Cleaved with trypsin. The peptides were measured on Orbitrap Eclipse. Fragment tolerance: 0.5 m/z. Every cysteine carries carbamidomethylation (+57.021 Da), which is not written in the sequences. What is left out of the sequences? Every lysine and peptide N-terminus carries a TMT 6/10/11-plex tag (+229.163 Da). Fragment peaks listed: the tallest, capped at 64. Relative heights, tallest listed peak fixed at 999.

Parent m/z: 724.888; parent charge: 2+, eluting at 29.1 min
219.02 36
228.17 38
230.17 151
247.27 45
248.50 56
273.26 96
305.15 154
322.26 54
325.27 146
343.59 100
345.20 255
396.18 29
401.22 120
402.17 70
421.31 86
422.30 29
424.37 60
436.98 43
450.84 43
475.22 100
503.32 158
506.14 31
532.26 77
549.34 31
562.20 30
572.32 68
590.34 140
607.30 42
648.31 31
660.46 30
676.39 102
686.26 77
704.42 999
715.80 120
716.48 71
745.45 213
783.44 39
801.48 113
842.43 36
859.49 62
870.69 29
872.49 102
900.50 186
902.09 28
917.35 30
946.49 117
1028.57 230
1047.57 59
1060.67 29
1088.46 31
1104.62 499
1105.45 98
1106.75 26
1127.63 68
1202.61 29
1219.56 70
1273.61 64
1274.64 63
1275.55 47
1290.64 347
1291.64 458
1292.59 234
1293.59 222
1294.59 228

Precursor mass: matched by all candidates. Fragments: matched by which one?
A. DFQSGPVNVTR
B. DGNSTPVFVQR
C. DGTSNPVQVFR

C; DGTSNPVQVFR.

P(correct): 99%
Fragment annotation: {"322.26": "y2", "421.31": "y3", "549.34": "y4", "745.45": "y6", "859.49": "y7", "946.49": "y8", "1047.57": "y9", "1104.62": "y10", "345.20": "b1", "503.32": "b3", "590.34": "b4", "704.42": "b5", "801.48": "b6", "900.50": "b7", "1028.57": "b8", "1127.63": "b9", "305.15": "y2-17", "532.26": "y4-17", "842.43": "y7-17", "572.32": "b4-18", "783.44": "b6-18", "475.22": "a3", "676.39": "a5", "872.49": "a7", "715.80": "p-18^2", "422.30": "y3 13C", "1105.45": "y10 13C"}